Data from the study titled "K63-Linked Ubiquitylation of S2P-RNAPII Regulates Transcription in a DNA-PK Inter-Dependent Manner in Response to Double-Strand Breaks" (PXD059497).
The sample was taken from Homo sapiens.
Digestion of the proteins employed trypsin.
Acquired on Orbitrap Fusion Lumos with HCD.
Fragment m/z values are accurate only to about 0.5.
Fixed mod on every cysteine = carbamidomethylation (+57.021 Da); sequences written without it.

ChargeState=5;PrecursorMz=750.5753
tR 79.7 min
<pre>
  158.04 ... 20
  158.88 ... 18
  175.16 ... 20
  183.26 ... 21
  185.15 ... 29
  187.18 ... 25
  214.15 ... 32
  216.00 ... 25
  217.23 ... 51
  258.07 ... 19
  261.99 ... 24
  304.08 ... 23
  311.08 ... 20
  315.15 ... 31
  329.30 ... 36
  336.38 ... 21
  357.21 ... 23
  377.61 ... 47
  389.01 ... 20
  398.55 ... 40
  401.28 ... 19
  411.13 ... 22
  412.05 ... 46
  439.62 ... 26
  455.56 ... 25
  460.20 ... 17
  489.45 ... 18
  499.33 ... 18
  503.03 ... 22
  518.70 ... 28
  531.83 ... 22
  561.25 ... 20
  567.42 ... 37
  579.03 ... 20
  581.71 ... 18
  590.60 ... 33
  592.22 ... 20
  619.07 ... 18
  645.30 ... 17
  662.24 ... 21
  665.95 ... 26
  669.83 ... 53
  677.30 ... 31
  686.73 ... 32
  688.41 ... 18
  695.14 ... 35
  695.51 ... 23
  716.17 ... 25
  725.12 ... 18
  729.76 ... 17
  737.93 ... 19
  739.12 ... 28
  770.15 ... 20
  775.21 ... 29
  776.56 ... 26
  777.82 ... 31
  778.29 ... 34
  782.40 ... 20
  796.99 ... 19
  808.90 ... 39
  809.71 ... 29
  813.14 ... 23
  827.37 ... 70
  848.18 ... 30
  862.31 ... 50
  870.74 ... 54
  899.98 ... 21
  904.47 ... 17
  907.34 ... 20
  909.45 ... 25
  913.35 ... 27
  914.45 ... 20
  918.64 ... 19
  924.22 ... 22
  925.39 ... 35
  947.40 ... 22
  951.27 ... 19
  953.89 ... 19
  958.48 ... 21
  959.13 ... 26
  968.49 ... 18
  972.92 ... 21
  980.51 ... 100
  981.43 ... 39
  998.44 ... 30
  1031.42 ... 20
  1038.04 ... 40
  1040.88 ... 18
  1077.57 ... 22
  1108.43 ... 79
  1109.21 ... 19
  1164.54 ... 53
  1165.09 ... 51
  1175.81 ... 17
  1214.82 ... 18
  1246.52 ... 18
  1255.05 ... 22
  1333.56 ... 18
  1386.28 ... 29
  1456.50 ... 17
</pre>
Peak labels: 175.16: y1, 258.07: b2, 261.99: y2, 782.40: b7-NH3, 848.18: y21+++, 909.45: y7, 913.35: b9, 914.45: b9 M+1, 980.51: y8, 981.43: y8 M+1, 1164.54: y19++
Possible peptides:
1. QENQEAVGGFFSQIGELYVVHHLWAYKDLQSR - fairly confident, 90%
Formula: C171H250N46O50 | Monoisotopic mass: 3747.8434 Da | Error: -0.9 ppm | Protein's organism: Homo sapiens | Residues whose order the peaks leave open: Q1-E2, N3-G9, S12-Q13, I14-W24, Y26-Q30